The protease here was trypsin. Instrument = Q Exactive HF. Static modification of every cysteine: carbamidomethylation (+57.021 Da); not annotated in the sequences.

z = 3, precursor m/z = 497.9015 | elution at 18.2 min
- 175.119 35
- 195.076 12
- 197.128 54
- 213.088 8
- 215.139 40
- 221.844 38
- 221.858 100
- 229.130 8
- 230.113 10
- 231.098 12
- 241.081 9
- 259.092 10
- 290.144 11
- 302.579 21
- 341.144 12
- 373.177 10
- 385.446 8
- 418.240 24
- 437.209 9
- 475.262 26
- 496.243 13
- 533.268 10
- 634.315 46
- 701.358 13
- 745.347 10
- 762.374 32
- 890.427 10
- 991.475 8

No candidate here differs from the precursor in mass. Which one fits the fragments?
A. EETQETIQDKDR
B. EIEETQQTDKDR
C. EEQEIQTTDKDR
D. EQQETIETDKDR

EIEETQQTDKDR, candidate B.

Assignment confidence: 0.98
Assigned peaks: y1 at 175.119 | ET-H2O internal at 213.088 | a2 at 215.139 | TQ internal at 230.113 | ET internal at 231.098 | EE-H2O internal at 241.081 | EE internal at 259.092 | y2 at 290.144 | y6-NH3++ at 373.177 | y3 at 418.240 | y7-NH3++ at 437.209 | y8++ at 496.243 | y4 at 533.268 | y5 at 634.315 | y6-NH3 at 745.347 | y6 at 762.374 | y7 at 890.427 | y8 at 991.475